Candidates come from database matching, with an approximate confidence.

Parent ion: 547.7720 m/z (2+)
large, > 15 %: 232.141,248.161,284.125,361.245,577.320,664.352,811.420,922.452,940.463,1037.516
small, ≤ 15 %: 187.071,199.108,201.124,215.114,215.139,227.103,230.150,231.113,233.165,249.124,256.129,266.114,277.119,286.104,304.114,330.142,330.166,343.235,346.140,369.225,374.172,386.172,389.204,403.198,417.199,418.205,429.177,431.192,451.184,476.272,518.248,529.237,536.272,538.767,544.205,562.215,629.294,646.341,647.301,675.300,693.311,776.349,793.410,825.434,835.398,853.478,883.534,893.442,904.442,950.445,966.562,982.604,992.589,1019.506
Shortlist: {"GPEFSTDLTK": 0.99}
Formula: C48H75N11O18 | Mass error: +0.3 ppm | Share of listed intensity explained: 79% | Bond coverage: 8 of 9 | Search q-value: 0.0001 | Protein: Phenylalanine--tRNA ligase alpha subunit (FRS2, P15625) | Observed mass: 1093.529 Da
Peak annotations:
* 199.108 = internal-PE-CO
* 215.139 = internal-LT
* 227.103 = internal-PE
* 230.150 = y2-H2O
* 248.161 = y2
* 249.124 = internal-EF-CO
* 256.129 = a3
* 266.114 = b3-H2O
* 277.119 = internal-EF
* 284.125 = b3
* 286.104 = internal-STD-H2O
* 304.114 = internal-STD
* 330.166 = internal-TDL
* 343.235 = y3-H2O
* 361.245 = y3
* 374.172 = internal-PEF
* 403.198 = a4
* 417.199 = internal-STDL
* 431.192 = b4
* 451.184 = internal-FSTD
* 476.272 = y4
* 538.767 = precursor-H2O++
* 577.320 = y5
* 646.341 = y6-H2O
* 664.352 = y6
* 793.410 = y7-H2O
* 811.420 = y7
* 922.452 = y8-H2O
* 940.463 = y8
* 1019.506 = y9-H2O
* 1037.516 = y9

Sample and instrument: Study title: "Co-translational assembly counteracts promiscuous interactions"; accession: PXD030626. Sample species: Saccharomyces cerevisiae. Digestion of the proteins employed trypsin. Source instrument: Orbitrap Fusion Lumos. Note that fragments of known charge are reported as if singly charged.